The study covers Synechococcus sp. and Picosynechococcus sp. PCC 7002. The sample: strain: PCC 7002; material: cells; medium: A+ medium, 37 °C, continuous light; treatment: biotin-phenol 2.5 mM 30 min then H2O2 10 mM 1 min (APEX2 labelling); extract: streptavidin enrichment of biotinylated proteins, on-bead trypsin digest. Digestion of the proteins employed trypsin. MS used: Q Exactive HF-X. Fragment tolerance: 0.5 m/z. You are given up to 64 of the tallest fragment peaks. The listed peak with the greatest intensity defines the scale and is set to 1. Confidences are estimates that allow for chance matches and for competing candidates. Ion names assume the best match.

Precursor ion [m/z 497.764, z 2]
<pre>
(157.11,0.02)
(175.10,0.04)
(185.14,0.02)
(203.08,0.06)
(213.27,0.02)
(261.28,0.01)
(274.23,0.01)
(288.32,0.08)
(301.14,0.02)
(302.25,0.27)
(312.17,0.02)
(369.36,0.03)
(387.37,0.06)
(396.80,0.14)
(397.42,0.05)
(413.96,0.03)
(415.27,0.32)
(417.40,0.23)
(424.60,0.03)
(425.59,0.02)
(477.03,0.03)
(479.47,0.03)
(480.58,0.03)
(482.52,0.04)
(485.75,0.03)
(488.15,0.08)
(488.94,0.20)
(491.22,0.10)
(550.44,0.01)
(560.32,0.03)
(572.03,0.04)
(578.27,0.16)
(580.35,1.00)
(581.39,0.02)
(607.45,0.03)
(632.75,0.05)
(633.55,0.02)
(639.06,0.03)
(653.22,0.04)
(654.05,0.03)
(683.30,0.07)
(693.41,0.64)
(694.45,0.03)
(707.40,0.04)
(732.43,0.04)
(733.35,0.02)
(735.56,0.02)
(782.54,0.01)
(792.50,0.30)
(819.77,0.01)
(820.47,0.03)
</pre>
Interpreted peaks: 288.32 -> y2 +LR; 417.40 -> y3 +E; 580.35 -> y4 +Y; 693.41 -> y5 +L; 792.50 -> y6 +V; 396.80 -> y6++; 203.08 -> b2 +SD; 302.25 -> b3 +V; 415.27 -> b4 +L; 578.27 -> b5 +Y; 707.40 -> b6 +E; 820.47 -> b7 +L; 157.11 -> y1-H2O; 185.14 -> b2-H2O; 560.32 -> b5-H2O; 274.23 -> a3; 488.94 -> p-H2O++; 581.39 -> y4 iso1; 694.45 -> y5 iso1
Candidates: {"SDVLYELR": "very strong"}
Calculated monoisotopic mass: 993.5131 Da
Matched intensity: 76%
Source protein: RuBisCO accumulation factor 1 (raf1, B1XK11)
Location: 93-100
Measured neutral mass: 993.513 Da